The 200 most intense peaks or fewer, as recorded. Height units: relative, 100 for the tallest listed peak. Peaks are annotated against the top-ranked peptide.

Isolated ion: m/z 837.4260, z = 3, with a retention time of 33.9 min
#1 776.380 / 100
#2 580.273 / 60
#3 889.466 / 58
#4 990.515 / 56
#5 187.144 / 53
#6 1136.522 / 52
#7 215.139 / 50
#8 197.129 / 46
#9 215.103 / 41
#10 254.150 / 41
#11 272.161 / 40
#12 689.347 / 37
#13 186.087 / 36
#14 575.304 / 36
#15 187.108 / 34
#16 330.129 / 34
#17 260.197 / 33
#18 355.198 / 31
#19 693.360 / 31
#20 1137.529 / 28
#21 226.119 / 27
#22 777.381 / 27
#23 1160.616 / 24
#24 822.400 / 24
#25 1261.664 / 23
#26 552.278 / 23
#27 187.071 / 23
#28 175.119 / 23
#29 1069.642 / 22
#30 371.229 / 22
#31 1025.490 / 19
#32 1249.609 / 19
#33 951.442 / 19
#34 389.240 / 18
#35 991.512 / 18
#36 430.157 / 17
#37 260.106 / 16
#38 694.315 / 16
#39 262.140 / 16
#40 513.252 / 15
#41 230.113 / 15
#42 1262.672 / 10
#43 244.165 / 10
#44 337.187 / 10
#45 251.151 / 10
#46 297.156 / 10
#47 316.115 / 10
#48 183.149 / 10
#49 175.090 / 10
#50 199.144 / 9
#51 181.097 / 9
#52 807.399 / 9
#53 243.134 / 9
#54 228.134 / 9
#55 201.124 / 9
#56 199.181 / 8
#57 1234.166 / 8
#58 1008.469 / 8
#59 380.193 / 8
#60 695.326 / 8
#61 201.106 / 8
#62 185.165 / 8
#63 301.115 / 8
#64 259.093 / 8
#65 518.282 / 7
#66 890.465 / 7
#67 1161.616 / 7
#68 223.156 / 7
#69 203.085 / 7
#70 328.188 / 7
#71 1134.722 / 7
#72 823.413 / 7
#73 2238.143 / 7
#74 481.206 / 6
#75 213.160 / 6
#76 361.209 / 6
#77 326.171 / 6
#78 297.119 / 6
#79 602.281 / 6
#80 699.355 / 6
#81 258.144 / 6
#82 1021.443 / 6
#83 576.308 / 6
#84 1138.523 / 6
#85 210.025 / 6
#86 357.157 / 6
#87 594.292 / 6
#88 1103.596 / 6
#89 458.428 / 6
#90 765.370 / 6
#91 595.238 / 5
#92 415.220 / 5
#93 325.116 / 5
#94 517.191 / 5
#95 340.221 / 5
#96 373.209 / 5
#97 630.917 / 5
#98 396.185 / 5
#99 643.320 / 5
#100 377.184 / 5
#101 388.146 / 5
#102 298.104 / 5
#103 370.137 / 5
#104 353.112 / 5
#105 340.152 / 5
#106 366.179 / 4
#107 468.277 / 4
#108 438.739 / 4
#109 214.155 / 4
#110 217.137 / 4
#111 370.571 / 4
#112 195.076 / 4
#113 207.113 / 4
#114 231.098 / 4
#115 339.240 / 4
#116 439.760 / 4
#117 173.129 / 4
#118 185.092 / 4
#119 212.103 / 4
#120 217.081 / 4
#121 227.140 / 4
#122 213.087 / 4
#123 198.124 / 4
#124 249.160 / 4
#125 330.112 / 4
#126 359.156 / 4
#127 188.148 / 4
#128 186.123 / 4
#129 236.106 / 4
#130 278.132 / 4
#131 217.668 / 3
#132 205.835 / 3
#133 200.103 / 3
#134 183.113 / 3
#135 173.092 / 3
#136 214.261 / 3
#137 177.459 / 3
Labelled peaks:
260.197,y2 +IK
389.240,y3 +E
518.282,y4 +E
575.304,y5 +G
689.347,y6 +N
776.380,y7 +S
889.466,y8 +L
990.515,y9 +T
1103.596,y10 +L
1160.616,y11 +G
1261.664,y12 +T
215.103,b2 +VD
330.129,b3 +D
580.273,b5 +IH
693.360,b6 +I
822.400,b7 +E
951.442,b8 +E
1008.469,b9 +G
1136.522,b10 +Q
1249.609,b11 +I
371.229,y3-H2O
187.108,a2
552.278,a5
173.129,int. LS-CO
183.113,int. LS-H2O
186.087,int. GQ
187.071,int. EG
187.144,int. IT-CO
197.129,int. IT-H2O
201.124,int. LS
215.139,int. IT
223.156,int. IH-CO
231.098,int. EE-CO
243.134,int. IE
251.151,int. IH
254.150,int. ITG-H2O
259.093,int. EE
272.161,int. ITG
298.104,int. EEG-H2O
301.115,int. NGE
316.115,int. EEG
366.179,int. DIH
373.209,int. TGLT
380.193,int. HIE
388.146,int. SNGE
430.157,int. NGEE
481.206,int. DDIH
188.148,int. IT-CO M+1
576.308,y5 M+1
777.381,y7 M+1
890.465,y8 M+1
991.512,y9 M+1
1137.529,b10 M+1
1138.523,b10 M+2
1161.616,y11 M+1
1262.672,y12 M+1
Rank 1: VDDIHIEEGQITGLTLSNGEEIK
Estimated confidence: near certain
Modifications: none
Calculated mass: 2509.2548 Da
Mass error: +0.6 ppm
Measured neutral mass: 2509.256 Da

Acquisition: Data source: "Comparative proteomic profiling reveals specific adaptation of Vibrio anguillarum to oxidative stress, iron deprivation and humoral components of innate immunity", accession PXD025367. This sample is of Vibrio anguillarum origin. The protease here was trypsin. Fragmentation: HCD; instrument: Q Exactive.